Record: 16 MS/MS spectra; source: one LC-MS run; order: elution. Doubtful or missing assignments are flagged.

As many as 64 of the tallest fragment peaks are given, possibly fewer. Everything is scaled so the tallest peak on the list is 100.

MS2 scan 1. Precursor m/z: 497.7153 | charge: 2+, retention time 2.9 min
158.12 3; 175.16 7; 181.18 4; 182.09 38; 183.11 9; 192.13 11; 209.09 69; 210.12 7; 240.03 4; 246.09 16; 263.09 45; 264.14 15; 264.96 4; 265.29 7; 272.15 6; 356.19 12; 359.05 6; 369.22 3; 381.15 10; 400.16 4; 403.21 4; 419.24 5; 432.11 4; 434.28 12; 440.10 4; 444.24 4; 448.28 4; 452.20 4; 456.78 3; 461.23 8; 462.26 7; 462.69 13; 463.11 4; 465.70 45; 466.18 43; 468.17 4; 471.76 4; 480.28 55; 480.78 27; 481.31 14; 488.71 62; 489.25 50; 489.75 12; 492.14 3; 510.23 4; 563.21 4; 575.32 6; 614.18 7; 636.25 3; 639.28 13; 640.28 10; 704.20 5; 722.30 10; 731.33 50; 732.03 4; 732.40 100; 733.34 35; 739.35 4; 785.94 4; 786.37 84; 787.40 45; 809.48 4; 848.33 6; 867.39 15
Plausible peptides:
- AHFEESM[+15.9949]K, probability 0.99
Peaks accounted for:
m/z 181.18: a2
m/z 192.13: b2-NH3
m/z 209.09: b2
m/z 356.19: b3
m/z 381.15: y3
m/z 462.69: y7++
m/z 488.71: precursor-H2O++
m/z 492.14: y4-H2O
m/z 510.23: y4
m/z 614.18: b5
m/z 639.28: y5
m/z 786.37: y6
m/z 787.40: y6 isotope
m/z 848.33: b7

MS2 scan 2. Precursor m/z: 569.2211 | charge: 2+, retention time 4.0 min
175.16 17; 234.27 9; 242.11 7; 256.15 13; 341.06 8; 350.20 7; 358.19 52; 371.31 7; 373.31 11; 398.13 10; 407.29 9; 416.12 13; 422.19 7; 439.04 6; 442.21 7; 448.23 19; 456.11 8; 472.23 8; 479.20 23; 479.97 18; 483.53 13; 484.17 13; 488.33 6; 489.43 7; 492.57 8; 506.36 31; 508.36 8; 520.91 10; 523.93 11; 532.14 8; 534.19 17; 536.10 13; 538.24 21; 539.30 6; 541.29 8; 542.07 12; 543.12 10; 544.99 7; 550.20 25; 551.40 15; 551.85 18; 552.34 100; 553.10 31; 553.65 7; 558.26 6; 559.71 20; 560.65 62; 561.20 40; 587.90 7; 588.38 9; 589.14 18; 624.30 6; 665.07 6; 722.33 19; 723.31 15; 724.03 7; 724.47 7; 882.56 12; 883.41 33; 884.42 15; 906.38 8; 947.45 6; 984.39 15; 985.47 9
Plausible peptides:
- GPTC[+57.0215]GDAGC[+57.0215]SR, probability 0.99
Peaks accounted for:
m/z 175.16: y1
m/z 256.15: b3
m/z 398.13: b4-H2O
m/z 416.12: b4
m/z 422.19: y3
m/z 479.20: y4
m/z 550.20: y5
m/z 560.65: precursor-H2O++
m/z 561.20: precursor-NH3++
m/z 722.33: y7

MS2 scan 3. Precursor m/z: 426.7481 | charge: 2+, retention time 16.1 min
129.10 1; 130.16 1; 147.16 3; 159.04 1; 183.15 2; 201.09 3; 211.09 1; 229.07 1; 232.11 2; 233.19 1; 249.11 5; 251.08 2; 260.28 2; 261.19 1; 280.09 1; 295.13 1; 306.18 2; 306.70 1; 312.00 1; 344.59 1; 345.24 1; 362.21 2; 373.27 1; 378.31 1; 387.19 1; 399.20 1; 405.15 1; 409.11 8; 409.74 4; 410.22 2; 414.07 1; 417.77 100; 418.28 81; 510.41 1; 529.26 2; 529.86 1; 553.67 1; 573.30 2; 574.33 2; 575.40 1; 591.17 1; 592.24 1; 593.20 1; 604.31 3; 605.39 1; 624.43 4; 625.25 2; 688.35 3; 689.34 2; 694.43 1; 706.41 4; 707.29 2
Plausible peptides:
- EVNHILK, probability 0.99
Peaks accounted for:
m/z 147.16: y1
m/z 201.09: a2
m/z 260.28: y2
m/z 417.77: precursor-H2O++
m/z 624.43: y5
m/z 625.25: y5 isotope
m/z 688.35: b6-H2O
m/z 706.41: b6
m/z 707.29: b6 isotope

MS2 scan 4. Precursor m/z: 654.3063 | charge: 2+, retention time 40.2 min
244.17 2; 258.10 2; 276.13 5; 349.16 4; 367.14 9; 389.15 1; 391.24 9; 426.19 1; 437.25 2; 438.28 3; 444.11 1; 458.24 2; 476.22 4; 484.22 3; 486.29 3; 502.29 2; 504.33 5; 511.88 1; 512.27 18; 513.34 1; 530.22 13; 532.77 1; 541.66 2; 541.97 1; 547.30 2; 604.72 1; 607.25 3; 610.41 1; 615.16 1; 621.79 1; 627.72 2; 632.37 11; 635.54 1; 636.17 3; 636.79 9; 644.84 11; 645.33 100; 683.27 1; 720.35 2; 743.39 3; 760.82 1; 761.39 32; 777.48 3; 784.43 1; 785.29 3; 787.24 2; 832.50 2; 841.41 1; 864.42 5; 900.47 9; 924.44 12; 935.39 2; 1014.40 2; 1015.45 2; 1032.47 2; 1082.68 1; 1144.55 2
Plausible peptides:
- QPGTYEQLDEK, probability 0.99
Peaks accounted for:
m/z 276.13: y2
m/z 367.14: b4-NH3
m/z 391.24: y3
m/z 486.29: y4-H2O
m/z 504.33: y4
m/z 530.22: b5-NH3
m/z 547.30: b5
m/z 632.37: y5
m/z 645.33: precursor-H2O++
m/z 743.39: y6-H2O
m/z 761.39: y6
m/z 787.24: b7-NH3
m/z 900.47: b8-NH3
m/z 924.44: y7
m/z 1032.47: b9
m/z 1144.55: b10-NH3

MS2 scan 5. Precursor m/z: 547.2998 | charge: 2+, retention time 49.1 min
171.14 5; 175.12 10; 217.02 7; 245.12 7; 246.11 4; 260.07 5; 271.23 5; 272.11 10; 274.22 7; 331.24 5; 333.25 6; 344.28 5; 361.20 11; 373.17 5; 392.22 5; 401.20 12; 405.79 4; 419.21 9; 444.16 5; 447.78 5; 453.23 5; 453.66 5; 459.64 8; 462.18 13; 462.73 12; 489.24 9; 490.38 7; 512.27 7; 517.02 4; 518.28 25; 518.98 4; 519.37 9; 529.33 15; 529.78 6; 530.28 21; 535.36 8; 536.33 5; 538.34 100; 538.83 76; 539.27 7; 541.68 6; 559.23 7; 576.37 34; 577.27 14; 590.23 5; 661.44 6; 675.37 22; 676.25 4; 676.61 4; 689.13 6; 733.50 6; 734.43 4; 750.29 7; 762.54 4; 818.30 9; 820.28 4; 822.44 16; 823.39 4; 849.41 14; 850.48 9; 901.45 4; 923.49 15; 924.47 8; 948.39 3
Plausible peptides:
- VATFVSQSVR, probability 0.99
Peaks accounted for:
m/z 171.14: b2
m/z 175.12: y1
m/z 272.11: b3
m/z 274.22: y2
m/z 344.28: y3-NH3
m/z 361.20: y3
m/z 401.20: b4-H2O
m/z 419.21: b4
m/z 462.18: y8++
m/z 489.24: y4
m/z 518.28: b5
m/z 538.34: precursor-H2O++
m/z 559.23: y5-NH3
m/z 576.37: y5
m/z 577.27: y5 isotope
m/z 675.37: y6
m/z 676.25: y6 isotope
m/z 733.50: b7
m/z 822.44: y7
m/z 823.39: y7 isotope
m/z 901.45: b9-H2O
m/z 923.49: y8
m/z 924.47: y8 isotope

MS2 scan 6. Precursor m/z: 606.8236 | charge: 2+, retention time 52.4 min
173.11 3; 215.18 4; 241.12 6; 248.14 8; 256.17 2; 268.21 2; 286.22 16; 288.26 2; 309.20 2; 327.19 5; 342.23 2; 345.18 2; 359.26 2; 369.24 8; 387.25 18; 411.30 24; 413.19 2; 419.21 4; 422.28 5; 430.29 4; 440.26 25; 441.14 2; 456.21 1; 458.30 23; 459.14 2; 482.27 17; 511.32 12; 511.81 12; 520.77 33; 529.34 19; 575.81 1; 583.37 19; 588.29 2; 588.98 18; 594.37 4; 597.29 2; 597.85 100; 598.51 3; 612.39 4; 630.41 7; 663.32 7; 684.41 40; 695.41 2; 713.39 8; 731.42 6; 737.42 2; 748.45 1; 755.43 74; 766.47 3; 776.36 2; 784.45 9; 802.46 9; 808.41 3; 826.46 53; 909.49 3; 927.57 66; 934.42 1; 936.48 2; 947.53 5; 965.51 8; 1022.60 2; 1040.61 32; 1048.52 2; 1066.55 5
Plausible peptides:
- TALTAATTAYTK, probability 0.99
Peaks accounted for:
m/z 173.11: b2
m/z 248.14: y2
m/z 268.21: b3-H2O
m/z 286.22: b3
m/z 359.26: a4
m/z 369.24: b4-H2O
m/z 387.25: b4
m/z 411.30: y3
m/z 430.29: a5
m/z 440.26: b5-H2O
m/z 441.14: b5-H2O isotope
m/z 458.30: b5
m/z 459.14: b5 isotope
m/z 482.27: y4
m/z 511.32: b6-H2O
m/z 511.81: y10-H2O++
m/z 520.77: y10++
m/z 529.34: b6
m/z 583.37: y5
m/z 597.85: precursor-H2O++
m/z 612.39: b7-H2O
m/z 630.41: b7
m/z 684.41: y6
m/z 713.39: b8-H2O
m/z 731.42: b8
m/z 737.42: y7-H2O
m/z 755.43: y7
m/z 784.45: b9-H2O
m/z 802.46: b9
m/z 808.41: y8-H2O
m/z 826.46: y8
m/z 909.49: y9-H2O
m/z 927.57: y9
m/z 947.53: b10-H2O
m/z 965.51: b10
m/z 1022.60: y10-H2O
m/z 1040.61: y10
m/z 1048.52: b11-H2O
m/z 1066.55: b11

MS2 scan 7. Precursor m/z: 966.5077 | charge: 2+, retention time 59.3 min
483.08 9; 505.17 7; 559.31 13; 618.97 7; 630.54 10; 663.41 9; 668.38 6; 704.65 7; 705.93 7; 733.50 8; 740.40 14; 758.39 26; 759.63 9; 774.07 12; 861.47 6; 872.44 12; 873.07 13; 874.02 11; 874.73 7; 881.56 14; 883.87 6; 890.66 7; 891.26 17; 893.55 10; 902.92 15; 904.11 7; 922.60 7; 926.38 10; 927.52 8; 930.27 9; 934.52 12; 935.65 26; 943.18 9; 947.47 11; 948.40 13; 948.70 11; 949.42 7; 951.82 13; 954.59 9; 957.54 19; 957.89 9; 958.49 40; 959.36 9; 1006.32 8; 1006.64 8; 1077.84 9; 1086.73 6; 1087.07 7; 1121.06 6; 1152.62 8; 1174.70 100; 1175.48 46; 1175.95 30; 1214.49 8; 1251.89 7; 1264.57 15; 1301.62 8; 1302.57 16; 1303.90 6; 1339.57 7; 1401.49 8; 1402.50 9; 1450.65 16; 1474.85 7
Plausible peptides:
- ESAAVTAQPAPGAINAPAAPK, probability 0.90
Peaks accounted for:
m/z 483.08: y5
m/z 559.31: b6
m/z 630.54: b7
m/z 668.38: y7
m/z 740.40: b8-H2O
m/z 758.39: b8
m/z 926.38: b10
m/z 957.54: precursor-H2O++
m/z 958.49: precursor-NH3++
m/z 1006.64: y11
m/z 1077.84: y12
m/z 1174.70: y13
m/z 1264.57: b14
m/z 1302.57: y14
m/z 1474.85: y16

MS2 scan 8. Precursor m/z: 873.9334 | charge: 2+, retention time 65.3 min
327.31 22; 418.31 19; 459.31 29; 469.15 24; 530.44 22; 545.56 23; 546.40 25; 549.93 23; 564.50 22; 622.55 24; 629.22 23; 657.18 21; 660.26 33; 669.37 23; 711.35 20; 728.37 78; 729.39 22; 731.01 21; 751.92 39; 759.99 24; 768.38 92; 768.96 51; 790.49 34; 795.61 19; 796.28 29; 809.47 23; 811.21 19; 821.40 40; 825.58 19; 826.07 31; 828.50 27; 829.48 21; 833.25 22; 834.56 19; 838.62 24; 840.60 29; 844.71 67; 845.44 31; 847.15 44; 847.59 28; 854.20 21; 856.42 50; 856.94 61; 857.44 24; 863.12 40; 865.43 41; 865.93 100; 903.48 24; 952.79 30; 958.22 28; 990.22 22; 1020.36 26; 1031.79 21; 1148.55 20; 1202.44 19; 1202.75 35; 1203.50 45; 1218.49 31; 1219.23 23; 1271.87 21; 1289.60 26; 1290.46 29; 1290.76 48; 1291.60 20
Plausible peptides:
- VLNMSGNEIEDKELR, probability 0.90
Peaks accounted for:
m/z 327.31: b3
m/z 545.56: y4
m/z 660.26: y5
m/z 828.50: b8-NH3
m/z 845.44: b8
m/z 865.43: precursor-H2O++
m/z 1031.79: y8
m/z 1202.75: y10
m/z 1289.60: y11

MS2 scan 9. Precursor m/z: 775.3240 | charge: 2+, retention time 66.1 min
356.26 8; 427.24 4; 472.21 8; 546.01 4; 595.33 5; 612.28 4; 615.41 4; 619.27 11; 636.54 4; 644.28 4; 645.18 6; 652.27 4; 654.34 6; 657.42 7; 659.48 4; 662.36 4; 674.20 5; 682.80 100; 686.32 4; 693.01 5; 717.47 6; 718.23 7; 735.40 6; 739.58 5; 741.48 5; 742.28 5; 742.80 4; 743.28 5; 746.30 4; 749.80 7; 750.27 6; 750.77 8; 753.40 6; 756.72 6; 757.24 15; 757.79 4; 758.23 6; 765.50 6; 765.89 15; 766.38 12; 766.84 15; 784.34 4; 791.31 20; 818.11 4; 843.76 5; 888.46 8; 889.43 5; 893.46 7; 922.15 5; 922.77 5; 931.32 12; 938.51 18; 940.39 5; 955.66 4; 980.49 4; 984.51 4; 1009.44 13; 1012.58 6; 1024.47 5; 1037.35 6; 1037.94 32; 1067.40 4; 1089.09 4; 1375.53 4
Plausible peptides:
- NAPEEAFGDFC[+57.0215]HR, probability 0.99
Peaks accounted for:
m/z 472.21: y3
m/z 595.33: b6-NH3
m/z 612.28: b6
m/z 619.27: y4
m/z 682.80: y11++
m/z 742.28: b7-NH3
m/z 766.38: precursor-H2O++
m/z 791.31: y6
m/z 931.32: b9
m/z 938.51: y7
m/z 1009.44: y8
m/z 1375.53: b12

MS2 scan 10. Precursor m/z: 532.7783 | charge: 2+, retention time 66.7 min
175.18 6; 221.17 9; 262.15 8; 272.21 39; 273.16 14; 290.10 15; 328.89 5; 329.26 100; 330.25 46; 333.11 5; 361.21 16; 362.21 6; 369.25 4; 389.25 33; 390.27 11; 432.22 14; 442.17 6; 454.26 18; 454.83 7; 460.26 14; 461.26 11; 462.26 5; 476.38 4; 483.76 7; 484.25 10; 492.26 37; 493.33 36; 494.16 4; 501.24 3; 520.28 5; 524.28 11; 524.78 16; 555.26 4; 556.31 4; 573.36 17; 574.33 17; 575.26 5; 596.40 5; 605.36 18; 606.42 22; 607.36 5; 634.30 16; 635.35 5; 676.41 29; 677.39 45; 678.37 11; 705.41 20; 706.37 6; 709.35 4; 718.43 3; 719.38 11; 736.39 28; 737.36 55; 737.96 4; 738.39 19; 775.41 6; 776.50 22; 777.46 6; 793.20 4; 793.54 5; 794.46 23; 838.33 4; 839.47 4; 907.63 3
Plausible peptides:
- ASMVALYGPR, probability 0.99
Peaks accounted for:
m/z 175.18: y1
m/z 262.15: a3
m/z 272.21: y2
m/z 290.10: b3
m/z 329.26: y3
m/z 361.21: a4
m/z 389.25: b4
m/z 390.27: b4 isotope
m/z 432.22: a5
m/z 442.17: b5-H2O
m/z 460.26: b5
m/z 492.26: y4
m/z 555.26: b6-H2O
m/z 573.36: b6
m/z 605.36: y5
m/z 676.41: y6
m/z 718.43: b7-H2O
m/z 736.39: b7
m/z 793.54: b8

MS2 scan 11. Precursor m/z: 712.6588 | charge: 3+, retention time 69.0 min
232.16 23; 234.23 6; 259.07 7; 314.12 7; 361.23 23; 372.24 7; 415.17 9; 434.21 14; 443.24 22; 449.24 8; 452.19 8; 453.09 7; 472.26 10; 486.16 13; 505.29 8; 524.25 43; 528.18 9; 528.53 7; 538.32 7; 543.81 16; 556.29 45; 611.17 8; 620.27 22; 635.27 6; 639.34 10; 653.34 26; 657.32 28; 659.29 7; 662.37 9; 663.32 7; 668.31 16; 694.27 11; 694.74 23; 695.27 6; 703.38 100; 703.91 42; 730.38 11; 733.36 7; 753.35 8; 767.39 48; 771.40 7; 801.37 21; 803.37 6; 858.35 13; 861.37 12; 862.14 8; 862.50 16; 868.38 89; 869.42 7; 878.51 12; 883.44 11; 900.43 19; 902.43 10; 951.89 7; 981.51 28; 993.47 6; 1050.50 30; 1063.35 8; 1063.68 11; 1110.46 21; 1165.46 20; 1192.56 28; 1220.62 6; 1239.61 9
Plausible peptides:
- GNKDPFAAGLDGDDEEATVSK, probability 0.99
Peaks accounted for:
m/z 234.23: y2
m/z 415.17: b4
m/z 434.21: y4
m/z 486.16: b10++
m/z 505.29: y5
m/z 543.81: b11++
m/z 659.29: b6
m/z 668.31: y13++
m/z 703.38: y14++
m/z 730.38: b7
m/z 801.37: b8
m/z 858.35: b9
m/z 861.37: y17++ or y8-NH3
m/z 878.51: y8
m/z 902.43: b18++
m/z 951.89: b19++
m/z 993.47: y9
m/z 1050.50: y10
m/z 1165.46: y11

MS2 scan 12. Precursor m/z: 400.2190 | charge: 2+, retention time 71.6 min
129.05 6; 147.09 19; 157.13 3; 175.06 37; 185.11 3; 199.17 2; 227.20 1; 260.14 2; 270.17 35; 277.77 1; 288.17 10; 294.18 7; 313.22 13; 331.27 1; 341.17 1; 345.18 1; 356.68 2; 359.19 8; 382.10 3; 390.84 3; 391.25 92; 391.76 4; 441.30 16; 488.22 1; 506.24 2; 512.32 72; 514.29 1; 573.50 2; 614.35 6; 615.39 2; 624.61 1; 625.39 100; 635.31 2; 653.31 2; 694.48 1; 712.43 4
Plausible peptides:
- SSIAFFK, probability 0.99
Peaks accounted for:
m/z 129.05: y1-H2O
m/z 147.09: y1 or a2
m/z 157.13: b2-H2O
m/z 175.06: b2
m/z 270.17: b3-H2O
m/z 288.17: b3
m/z 294.18: y2
m/z 313.22: y5++
m/z 359.19: b4
m/z 391.25: precursor-H2O++
m/z 441.30: y3
m/z 506.24: b5
m/z 512.32: y4
m/z 625.39: y5
m/z 635.31: b6-H2O
m/z 653.31: b6
m/z 712.43: y6

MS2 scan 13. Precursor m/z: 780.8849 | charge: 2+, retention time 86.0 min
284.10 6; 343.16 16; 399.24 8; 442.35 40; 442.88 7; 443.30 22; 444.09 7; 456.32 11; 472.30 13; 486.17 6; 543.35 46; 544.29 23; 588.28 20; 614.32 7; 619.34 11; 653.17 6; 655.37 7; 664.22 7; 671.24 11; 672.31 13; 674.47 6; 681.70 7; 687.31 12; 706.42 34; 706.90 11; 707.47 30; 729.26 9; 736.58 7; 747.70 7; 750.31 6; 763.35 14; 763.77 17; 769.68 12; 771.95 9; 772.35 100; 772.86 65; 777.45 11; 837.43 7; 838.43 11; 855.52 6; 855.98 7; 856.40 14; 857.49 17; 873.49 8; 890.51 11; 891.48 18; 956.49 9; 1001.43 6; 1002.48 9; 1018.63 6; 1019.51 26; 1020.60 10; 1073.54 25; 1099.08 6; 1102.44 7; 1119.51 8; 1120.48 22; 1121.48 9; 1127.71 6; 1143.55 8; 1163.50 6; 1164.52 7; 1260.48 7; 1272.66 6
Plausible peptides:
- SFYSGELAYTPVAR, probability 0.99
Peaks accounted for:
m/z 442.35: y4
m/z 543.35: y5
m/z 653.17: b6-H2O
m/z 671.24: b6
m/z 706.42: y6
m/z 771.95: precursor-H2O++
m/z 772.86: precursor-NH3++
m/z 777.45: y7
m/z 837.43: b8-H2O
m/z 855.52: b8
m/z 873.49: y8-NH3
m/z 890.51: y8
m/z 1002.48: y9-NH3
m/z 1019.51: y9
m/z 1020.60: y9 isotope
m/z 1119.51: b10
m/z 1163.50: y11

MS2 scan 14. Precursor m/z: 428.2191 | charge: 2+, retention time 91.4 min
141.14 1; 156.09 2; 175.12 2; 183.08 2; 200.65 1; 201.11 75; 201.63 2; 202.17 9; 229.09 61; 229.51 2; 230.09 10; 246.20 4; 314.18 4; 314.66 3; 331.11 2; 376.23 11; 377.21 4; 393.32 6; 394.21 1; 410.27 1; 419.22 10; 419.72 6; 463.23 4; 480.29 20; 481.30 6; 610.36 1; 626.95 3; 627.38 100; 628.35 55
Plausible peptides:
- DIFSFAR, probability 0.99
Peaks accounted for:
m/z 175.12: y1
m/z 201.11: a2
m/z 229.09: b2
m/z 246.20: y2
m/z 314.18: y5++
m/z 376.23: b3
m/z 377.21: b3 isotope
m/z 393.32: y3
m/z 394.21: y3 isotope
m/z 419.22: precursor-H2O++
m/z 480.29: y4
m/z 481.30: y4 isotope
m/z 627.38: y5

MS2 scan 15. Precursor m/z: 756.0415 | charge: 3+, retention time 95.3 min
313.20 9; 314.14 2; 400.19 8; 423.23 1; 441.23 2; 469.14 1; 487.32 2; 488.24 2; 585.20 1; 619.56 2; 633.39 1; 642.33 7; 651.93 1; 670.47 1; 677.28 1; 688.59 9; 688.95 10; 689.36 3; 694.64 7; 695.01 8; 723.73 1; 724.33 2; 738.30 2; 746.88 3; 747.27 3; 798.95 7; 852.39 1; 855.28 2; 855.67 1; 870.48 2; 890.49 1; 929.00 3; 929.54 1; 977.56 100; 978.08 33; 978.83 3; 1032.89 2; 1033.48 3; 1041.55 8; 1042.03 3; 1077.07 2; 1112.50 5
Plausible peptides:
- LAQPFINELTEADKGTDFEK, probability 0.90
Peaks accounted for:
m/z 313.20: b3
m/z 642.33: a6
m/z 688.95: y18-H2O+++
m/z 695.01: y18+++
m/z 798.95: y14++
m/z 929.00: y16++
m/z 977.56: y17++
m/z 1041.55: y18++

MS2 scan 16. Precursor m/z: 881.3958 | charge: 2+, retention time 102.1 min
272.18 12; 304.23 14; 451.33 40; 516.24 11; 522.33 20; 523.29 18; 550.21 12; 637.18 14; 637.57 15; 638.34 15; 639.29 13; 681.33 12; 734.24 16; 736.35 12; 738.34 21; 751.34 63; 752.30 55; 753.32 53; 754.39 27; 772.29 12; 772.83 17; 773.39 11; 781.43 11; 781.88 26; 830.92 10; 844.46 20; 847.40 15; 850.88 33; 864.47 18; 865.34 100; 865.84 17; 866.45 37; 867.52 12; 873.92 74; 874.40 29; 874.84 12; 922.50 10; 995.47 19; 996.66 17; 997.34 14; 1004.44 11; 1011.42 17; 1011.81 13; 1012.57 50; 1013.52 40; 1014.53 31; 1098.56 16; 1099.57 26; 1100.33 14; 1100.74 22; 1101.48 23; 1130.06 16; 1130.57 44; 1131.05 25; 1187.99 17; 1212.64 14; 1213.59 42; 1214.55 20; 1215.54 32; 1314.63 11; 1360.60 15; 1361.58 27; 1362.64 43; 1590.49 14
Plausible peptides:
- AMSIM[+15.9949]NSFINDAFER, probability 0.55
- AM[+15.9949]SIMNSFINDAFER, probability 0.30
Peaks accounted for for the first candidate:
m/z 272.18: b3-H2O
m/z 304.23: y2
m/z 451.33: y3
m/z 522.33: y4
m/z 550.21: b5
m/z 637.18: y5
m/z 734.24: b7-NH3 or y6-NH3
m/z 751.34: y6 or b7
m/z 847.40: y7-NH3
m/z 864.47: y7
m/z 1011.42: y8 or b9
m/z 1098.56: y9
m/z 1212.64: y10

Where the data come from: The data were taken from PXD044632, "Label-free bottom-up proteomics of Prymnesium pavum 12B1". Sample organism: Prymnesium parvum. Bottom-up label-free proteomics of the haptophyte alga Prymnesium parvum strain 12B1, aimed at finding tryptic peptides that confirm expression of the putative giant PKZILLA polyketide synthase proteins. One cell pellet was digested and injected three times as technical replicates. Experimental condition: strain: 12B1; material: lyophilized cell pellet; extract: tryptic peptides (urea/SDS lysate). Proteolysis was carried out with trypsin. The measurements used Orbitrap Fusion as the mass spectrometer and CID for fragmentation. Low-resolution MS/MS; allow 0.5 m/z on fragment masses.